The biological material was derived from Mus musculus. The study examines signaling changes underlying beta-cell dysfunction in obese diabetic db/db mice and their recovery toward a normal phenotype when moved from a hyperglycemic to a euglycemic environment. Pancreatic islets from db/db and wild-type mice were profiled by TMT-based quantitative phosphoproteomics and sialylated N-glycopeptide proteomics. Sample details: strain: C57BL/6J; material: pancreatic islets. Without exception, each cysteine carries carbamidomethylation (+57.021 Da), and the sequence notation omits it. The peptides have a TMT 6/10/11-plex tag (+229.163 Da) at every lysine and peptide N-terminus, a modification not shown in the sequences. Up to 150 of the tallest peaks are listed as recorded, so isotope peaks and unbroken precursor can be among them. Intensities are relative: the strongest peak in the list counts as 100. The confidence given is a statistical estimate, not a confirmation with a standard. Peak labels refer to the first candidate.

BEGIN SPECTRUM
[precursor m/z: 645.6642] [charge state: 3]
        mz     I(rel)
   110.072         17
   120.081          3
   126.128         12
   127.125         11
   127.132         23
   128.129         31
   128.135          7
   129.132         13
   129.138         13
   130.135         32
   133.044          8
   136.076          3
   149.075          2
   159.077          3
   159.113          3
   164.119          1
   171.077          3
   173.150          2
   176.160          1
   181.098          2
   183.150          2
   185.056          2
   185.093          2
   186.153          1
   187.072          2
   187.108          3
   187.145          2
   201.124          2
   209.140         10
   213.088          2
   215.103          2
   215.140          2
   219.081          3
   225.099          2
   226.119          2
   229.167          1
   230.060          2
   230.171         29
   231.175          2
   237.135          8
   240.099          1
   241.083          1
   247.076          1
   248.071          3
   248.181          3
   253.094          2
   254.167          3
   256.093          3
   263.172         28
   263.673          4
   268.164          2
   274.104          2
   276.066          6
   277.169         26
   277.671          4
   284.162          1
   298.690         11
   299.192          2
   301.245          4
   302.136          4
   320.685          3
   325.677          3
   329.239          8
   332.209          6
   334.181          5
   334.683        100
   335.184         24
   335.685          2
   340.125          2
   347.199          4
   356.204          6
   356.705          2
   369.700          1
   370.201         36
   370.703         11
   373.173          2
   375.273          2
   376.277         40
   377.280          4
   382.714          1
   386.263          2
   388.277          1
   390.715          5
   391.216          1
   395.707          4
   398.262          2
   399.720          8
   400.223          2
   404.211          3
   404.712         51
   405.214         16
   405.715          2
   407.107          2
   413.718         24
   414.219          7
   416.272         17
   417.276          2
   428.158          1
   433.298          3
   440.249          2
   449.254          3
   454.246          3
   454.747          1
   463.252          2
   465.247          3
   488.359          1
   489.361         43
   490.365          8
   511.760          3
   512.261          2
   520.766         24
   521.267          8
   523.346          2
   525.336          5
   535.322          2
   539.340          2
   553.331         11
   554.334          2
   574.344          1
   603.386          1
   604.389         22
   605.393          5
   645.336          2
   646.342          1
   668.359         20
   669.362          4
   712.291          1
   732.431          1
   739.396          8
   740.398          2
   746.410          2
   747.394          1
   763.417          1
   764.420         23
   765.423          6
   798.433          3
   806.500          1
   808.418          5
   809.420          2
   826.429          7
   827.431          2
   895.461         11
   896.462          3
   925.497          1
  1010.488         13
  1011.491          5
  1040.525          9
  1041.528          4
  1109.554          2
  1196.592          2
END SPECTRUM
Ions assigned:
- y1, 376.277
- y2, 489.361
- y3, 604.389
- y4, 764.420
- y4²⁺, 382.714
- y5, 895.461
- y6, 1010.488
- y7, 1109.554
- y8, 1196.592
- b1, 329.239
- b2, 416.272
- b3, 553.331
- b3²⁺, 277.169
- b4, 668.359
- b4²⁺, 334.683
- b5, 739.396
- b5²⁺, 370.201
- b6, 826.429
- b6²⁺, 413.718
- b7, 925.497
- b7²⁺, 463.252
- b8, 1040.525
- b8²⁺, 520.766
- y4-H2O, 746.410
- y4-NH3, 747.394
- b2-H2O, 398.262
- b3-H2O, 535.322
- b3-H2O²⁺, 268.164
- b4-H2O²⁺, 325.677
- b6-H2O, 808.418
- b6-H2O²⁺, 404.712
- b7-H2O²⁺, 454.246
- b8-H2O²⁺, 511.760
- a1, 301.245
- a2, 388.277
- a3, 525.336
- a6, 798.433
- internal-AS, 159.077
- internal-SV-CO, 159.113
- internal-N[+0.9840]A, 187.072
- internal-SV, 187.108
- internal-VD, 215.103
- internal-DM-CO, 219.081
- internal-SH, 225.099
- internal-DM, 247.076
- internal-CD-CO, 248.071
- internal-HN[+0.9840], 253.094
- internal-N[+0.9840]AS-H2O, 256.093
- internal-N[+0.9840]AS, 274.104
- internal-CD, 276.066
- internal-SVD, 302.136
- internal-SHN[+0.9840], 340.125
- internal-N[+0.9840]ASV, 373.173
- internal-DMC, 407.107
- H immonium, 110.072
- C(cam) immonium, 133.044
- cleaved tag, 230.171
- tag reporter, 126.128
- tag reporter, 127.125
- tag reporter, 127.132
- tag reporter, 128.129
- tag reporter, 128.135
- tag reporter, 129.132
- tag reporter, 129.138
- tag reporter, 130.135
- cleaved tag iso1, 231.175
- b3²⁺ iso1, 277.671
- b4²⁺ iso1, 335.184
- b4²⁺ iso2, 335.685
- b5²⁺ iso1, 370.703
- y1 iso1, 377.280
- b6-H2O²⁺ iso1, 405.214
- b6-H2O²⁺ iso2, 405.715
- b6²⁺ iso1, 414.219
- b2 iso1, 417.276
- b7-H2O²⁺ iso1, 454.747
- y2 iso1, 490.365
- b8-H2O²⁺ iso1, 512.261
- b8²⁺ iso1, 521.267
- b3 iso1, 554.334
- y3 iso1, 605.393
- b4 iso1, 669.362
- b5 iso1, 740.398
- y4 iso1, 765.423
- b6-H2O iso1, 809.420
- b6 iso1, 827.431
- y5 iso1, 896.462
- y6 iso1, 1011.491
- b8 iso1, 1041.528
Possible sequences:
* VSHN[+0.9840]ASVDMCDLK [99%]
Elemental formula: C75[13C]8H137N19[15N]2O27S2
Calculated monoisotopic mass: 1933.9643 Da
Error: +3.3 ppm
Matched intensity: 83%
Bonds covered: 12 of 12
Source protein: Adhesion G-protein coupled receptor G1 (Adgrg1, Q8K209)